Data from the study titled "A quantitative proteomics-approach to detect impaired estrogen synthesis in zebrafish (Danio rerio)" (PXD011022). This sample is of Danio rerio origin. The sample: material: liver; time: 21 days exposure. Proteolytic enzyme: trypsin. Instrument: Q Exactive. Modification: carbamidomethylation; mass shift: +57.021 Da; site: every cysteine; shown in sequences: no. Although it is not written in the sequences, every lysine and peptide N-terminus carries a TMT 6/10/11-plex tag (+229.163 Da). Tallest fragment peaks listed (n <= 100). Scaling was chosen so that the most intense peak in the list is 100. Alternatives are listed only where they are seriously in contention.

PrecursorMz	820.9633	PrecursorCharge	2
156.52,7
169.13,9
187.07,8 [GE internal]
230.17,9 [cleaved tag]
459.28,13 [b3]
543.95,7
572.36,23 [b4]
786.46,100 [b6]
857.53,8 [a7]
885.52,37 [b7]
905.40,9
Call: TGAIVDVPVGEELL 0.90
Modifications: only the fixed ones; Molecular formula: C71[13C]4H126N15[15N]O24; Intensity explained: 86%; Protein match: ATP synthase subunit alpha (atp5fa1, Q08BA1); Organism: Danio rerio; Order not shown by the fragments: T1-A3, V5-D6, P8-L14